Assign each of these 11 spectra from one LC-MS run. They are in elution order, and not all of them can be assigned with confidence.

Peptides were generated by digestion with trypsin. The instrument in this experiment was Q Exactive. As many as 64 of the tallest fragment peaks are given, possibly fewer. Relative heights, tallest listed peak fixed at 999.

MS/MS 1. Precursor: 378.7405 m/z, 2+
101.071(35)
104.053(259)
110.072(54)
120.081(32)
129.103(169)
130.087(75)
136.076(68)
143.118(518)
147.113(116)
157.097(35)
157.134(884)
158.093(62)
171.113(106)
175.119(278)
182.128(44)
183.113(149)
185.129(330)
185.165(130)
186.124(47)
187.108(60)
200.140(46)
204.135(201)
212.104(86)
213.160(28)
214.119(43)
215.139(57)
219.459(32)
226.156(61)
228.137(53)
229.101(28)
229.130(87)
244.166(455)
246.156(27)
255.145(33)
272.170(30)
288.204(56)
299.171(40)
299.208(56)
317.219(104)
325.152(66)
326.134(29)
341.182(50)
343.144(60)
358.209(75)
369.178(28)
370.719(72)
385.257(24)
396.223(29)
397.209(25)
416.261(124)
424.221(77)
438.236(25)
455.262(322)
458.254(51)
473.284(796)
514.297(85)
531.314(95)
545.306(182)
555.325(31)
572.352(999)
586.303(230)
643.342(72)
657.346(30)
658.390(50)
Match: AIVGGIAR
Confidence: 0.85
Modifications: none
Formula: C33H61N11O9
Monoisotopic mass: 755.4654 Da
Observed mass: 755.466 Da
Stretches of unproven order: A1-I2, G5-I6
Interpreted peaks: [(175.119, "y1 +R"), (246.156, "y2 +A"), (416.261, "y4 +GI"), (473.284, "y5 +G"), (572.352, "y6 +V"), (185.129, "b2 +AI"), (158.093, "y1-NH3"), (229.130, "y2-NH3"), (555.325, "y6-NH3"), (157.134, "a2"), (129.103, "int(VG-CO)"), (143.118, "int(GI-CO)"), (157.097, "int(VG)"), (171.113, "int(GI)"), (185.165, "int(IV-CO)"), (213.160, "int(IV)"), (214.119, "int(VGG)"), (228.137, "int(GGI)"), (299.171, "int(GGIA)")]

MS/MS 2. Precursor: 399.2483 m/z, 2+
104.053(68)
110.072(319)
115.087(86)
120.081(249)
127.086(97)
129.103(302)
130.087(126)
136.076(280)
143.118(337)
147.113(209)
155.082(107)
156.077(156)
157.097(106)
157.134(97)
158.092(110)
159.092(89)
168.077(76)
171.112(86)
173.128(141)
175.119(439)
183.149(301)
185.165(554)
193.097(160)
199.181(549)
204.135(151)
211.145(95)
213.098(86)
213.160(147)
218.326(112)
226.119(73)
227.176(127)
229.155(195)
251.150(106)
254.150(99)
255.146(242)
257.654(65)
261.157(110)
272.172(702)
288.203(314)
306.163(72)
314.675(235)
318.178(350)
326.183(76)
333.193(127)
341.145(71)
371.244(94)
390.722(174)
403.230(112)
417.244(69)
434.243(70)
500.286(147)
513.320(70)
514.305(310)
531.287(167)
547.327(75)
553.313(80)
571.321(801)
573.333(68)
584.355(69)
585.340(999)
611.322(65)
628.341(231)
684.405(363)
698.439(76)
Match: LIGEIPR
Confidence: 0.70
Other possibilities: IVAIEPR (prob. 0.10)
The evidence is split between these peptides.
Observed mass: 796.482 Da
Interpreted peaks, taking the likeliest candidate: [(175.119, "y1 +R"), (272.172, "y2 +P"), (257.654, "y4^2 +EI"), (571.321, "y5 +G"), (684.405, "y6 +I"), (227.176, "b2 +LI"), (158.092, "y1-NH3"), (255.146, "y2-NH3"), (553.313, "y5-H2O"), (199.181, "a2")]

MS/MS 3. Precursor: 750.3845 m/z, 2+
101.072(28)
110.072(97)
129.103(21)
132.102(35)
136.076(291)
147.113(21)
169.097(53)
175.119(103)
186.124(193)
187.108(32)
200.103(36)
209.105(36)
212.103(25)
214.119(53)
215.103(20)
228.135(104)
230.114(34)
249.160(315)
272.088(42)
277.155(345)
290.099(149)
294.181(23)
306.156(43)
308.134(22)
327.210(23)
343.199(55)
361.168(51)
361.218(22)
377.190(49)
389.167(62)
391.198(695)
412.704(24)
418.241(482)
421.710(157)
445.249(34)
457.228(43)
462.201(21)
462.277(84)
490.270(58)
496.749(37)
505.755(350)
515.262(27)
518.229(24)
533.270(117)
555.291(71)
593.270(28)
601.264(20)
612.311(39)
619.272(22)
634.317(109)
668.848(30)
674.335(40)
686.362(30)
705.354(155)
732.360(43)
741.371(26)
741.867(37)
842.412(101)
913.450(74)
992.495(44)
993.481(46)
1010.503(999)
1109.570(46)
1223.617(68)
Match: none found
Observed mass: 1498.754 Da

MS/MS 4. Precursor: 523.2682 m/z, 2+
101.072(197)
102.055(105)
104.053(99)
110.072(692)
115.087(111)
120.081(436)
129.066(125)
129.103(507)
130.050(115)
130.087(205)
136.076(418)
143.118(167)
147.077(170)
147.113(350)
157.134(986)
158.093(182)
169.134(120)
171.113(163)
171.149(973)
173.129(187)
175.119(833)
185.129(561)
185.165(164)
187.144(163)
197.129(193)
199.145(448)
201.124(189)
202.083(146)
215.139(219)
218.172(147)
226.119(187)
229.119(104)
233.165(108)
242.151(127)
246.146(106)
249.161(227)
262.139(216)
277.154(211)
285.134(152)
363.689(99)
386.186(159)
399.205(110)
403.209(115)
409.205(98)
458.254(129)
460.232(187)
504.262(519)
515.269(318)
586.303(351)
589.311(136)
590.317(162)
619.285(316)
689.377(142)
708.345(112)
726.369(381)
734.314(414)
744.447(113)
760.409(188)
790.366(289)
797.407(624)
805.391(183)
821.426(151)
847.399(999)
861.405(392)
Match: VVLDDTPMR
Confidence: 0.90
Modifications: none
Formula: C44H76N12O15S
Monoisotopic mass: 1044.5274 Da
Observed mass: 1044.522 Da
Stretches of unproven order: P7-M8
Interpreted peaks: [(175.119, "y1 +R"), (403.209, "y3 +PM"), (504.262, "y4 +T"), (619.285, "y5 +D"), (734.314, "y6 +D"), (847.399, "y7 +L"), (199.145, "b2 +VV"), (158.093, "y1-NH3"), (386.186, "y3-NH3"), (171.149, "a2"), (104.053, "immonium M")]

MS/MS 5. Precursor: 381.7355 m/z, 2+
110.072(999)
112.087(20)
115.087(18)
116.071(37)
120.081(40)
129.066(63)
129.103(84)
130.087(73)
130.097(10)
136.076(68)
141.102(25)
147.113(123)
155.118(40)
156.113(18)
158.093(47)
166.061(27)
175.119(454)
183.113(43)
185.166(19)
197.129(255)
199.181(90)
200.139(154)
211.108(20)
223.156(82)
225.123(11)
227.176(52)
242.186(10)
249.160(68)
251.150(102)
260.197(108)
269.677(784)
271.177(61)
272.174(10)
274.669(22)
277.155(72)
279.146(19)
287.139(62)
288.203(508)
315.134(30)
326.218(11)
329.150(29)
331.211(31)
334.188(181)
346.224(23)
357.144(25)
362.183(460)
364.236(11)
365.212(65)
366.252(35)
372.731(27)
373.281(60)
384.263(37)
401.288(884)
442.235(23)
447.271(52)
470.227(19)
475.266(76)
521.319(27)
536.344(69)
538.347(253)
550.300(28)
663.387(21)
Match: none found
Observed mass: 761.456 Da

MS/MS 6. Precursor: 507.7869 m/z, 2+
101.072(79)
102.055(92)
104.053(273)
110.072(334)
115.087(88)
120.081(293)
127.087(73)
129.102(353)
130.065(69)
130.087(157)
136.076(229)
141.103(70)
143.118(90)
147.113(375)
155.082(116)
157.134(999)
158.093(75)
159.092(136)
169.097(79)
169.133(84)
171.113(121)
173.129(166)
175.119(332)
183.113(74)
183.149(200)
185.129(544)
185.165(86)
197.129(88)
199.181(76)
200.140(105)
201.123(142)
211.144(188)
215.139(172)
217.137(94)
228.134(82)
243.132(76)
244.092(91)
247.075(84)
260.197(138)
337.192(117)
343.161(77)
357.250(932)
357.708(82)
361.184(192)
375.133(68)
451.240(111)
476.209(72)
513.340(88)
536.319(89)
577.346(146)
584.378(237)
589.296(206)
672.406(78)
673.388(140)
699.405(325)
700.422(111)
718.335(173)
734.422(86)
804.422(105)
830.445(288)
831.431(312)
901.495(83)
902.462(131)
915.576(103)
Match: LAEIGC(+71.04)PLK
Confidence: 0.75
Observed mass: 1013.559 Da
Interpreted peaks: [(147.113, "y1 +K"), (260.197, "y2 +L"), (357.250, "y3 +P"), (830.445, "y7"), (451.240, "y8^2 +A"), (185.129, "b2 +LA"), (129.102, "y1-H2O"), (130.087, "y1-NH3"), (157.134, "a2"), (102.055, "immonium E")]
Probable co-eluting peptide: LALEIDGER, 2+, precursor 508.27. Ions: y1 175.119, y3 361.184, y4 476.209, y5 589.296, y6 718.335, y8 902.462

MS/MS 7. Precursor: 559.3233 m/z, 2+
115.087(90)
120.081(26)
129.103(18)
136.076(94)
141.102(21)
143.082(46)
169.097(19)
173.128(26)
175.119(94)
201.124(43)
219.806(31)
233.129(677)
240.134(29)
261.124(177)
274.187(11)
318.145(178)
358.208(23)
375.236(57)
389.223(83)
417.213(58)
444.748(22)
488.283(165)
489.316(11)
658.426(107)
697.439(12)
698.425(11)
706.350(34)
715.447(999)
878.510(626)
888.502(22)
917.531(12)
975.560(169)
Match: ISDSALRTVR
Confidence: 0.65
Observed mass: 1116.632 Da
Interpreted peaks: [(175.119, "y1 +R"), (274.187, "y2 +V"), (375.236, "y3 +T"), (201.124, "b2 +IS"), (358.208, "y3-NH3"), (698.425, "y6-NH3"), (173.128, "a2")]

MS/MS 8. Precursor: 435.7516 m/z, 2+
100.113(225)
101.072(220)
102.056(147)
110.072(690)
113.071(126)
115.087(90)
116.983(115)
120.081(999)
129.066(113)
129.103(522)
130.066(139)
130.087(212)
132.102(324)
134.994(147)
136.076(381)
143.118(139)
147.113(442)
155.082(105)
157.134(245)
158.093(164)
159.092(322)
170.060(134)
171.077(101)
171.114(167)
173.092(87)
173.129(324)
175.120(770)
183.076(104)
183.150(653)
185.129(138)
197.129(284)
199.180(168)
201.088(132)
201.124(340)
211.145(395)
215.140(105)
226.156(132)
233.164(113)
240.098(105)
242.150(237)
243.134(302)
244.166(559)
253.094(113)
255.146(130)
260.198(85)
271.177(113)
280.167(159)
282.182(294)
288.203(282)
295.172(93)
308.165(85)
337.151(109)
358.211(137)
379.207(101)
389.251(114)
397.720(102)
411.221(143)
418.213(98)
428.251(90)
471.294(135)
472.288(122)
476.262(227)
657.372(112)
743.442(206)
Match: none found
Observed mass: 869.489 Da

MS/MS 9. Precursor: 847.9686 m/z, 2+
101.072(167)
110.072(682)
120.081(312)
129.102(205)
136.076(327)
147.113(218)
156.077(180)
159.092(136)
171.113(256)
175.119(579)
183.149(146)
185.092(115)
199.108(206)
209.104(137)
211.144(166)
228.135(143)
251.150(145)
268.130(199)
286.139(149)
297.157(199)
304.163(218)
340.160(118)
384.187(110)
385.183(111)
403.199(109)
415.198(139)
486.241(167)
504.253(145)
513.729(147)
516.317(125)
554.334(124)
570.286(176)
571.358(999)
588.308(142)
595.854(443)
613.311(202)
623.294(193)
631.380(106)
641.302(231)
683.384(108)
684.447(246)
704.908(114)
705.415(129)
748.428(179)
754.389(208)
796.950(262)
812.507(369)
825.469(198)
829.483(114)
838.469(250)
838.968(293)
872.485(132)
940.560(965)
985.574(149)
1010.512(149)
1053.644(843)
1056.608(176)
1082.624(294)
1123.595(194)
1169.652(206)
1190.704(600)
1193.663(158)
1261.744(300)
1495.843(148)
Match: TPSFAHLQQIPSVIR with an M+1 precursor
Confidence: 0.90
Modifications: none
Formula: C77H124N22O21
Monoisotopic mass: 1692.9311 Da
Observed mass: 1693.923 Da (M+1 peak)
Stretches of unproven order: P11-I14
Interpreted peaks: [(175.119, "y1 +R"), (571.358, "y5"), (684.447, "y6 +I"), (812.507, "y7 +Q"), (940.560, "y8 +Q"), (1053.644, "y9 +L"), (1190.704, "y10 +H"), (595.854, "y10^2"), (1261.744, "y11 +A"), (631.380, "y11^2"), (704.908, "y12^2 +F"), (1495.843, "y13 +S"), (748.428, "y13^2"), (796.950, "y14^2 +P"), (199.108, "b2 +TP"), (286.139, "b3 +S"), (504.253, "b5 +FA"), (641.302, "b6 +H"), (754.389, "b7 +L"), (1010.512, "b9 +QQ"), (1123.595, "b10 +I"), (554.334, "y5-NH3"), (268.130, "b3-H2O"), (415.198, "b4-H2O"), (486.241, "b5-H2O"), (623.294, "b6-H2O"), (171.113, "a2"), (613.311, "a6"), (838.469, "precursor-H2O^2"), (838.968, "precursor-NH3^2"), (183.149, "int(IP-CO)"), (185.092, "int(PS)"), (209.104, "int(AH)"), (211.144, "int(IP)"), (251.150, "int(HL)"), (403.199, "int(PSFA)"), (101.072, "immonium Q"), (110.072, "immonium H"), (120.081, "immonium F"), (705.415, "y12^2 isotope")]
Probable co-eluting peptide: AASPAQSPDQLIAQAVK, 2+, precursor 847.96. Ions: y1 147.113, y5 516.317, y9 985.574, y10 1082.624, y11 1169.652

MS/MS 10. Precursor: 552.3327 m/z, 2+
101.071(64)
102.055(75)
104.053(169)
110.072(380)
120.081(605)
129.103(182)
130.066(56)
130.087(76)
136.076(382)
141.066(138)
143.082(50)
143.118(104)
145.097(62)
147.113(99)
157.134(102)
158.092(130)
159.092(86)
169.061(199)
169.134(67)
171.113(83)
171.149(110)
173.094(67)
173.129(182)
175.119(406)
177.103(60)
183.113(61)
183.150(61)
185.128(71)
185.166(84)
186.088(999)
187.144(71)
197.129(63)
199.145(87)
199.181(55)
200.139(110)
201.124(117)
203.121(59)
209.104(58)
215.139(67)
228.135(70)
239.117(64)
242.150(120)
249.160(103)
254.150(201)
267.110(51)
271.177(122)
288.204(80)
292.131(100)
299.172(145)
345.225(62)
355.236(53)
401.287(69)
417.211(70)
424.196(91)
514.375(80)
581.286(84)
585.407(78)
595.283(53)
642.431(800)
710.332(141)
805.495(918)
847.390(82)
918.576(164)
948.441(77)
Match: GAGIKIEFLR
Confidence: 0.40
Observed mass: 1102.651 Da
Interpreted peaks: [(175.119, "y1 +R"), (288.204, "y2 +L"), (805.495, "y6"), (918.576, "y7 +I"), (186.088, "b3 +GAG"), (299.172, "b4 +I"), (271.177, "y2-NH3"), (101.071, "a2"), (158.092, "a3"), (242.150, "int(AGI)"), (102.055, "immonium E"), (120.081, "immonium F")]

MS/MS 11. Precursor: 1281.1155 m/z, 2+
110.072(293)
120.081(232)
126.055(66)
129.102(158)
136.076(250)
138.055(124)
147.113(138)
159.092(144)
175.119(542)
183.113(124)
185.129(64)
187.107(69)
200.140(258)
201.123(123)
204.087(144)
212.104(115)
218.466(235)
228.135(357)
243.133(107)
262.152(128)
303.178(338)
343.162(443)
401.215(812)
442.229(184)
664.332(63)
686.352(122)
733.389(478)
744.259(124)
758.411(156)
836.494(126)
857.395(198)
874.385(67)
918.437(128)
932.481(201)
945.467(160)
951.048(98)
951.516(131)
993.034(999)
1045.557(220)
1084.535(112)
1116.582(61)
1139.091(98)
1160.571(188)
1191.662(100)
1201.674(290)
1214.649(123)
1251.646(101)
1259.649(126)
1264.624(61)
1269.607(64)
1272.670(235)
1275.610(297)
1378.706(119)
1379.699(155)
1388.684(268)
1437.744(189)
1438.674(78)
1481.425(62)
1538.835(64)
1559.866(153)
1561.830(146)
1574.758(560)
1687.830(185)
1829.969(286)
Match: MTGNENNLIWIDLEMTGLDPER
Confidence: 0.90
Modifications: none
Formula: C109H173N29O38S2
Monoisotopic mass: 2560.1938 Da
Observed mass: 2560.216 Da
Stretches of unproven order: M1-L8, L13-E14, M15-T16, G17-D19, P20-E21
Interpreted peaks: [(175.119, "y1 +R"), (401.215, "y3 +PE"), (686.352, "y6 +GLD"), (918.437, "y8 +MT"), (1160.571, "y10 +LE"), (1275.610, "y11 +D"), (1388.684, "y12 +I"), (1574.758, "y13 +W"), (1687.830, "y14 +I"), (874.385, "b8"), (744.259, "b7-NH3"), (1269.607, "b11-NH3"), (159.092, "immonium W")]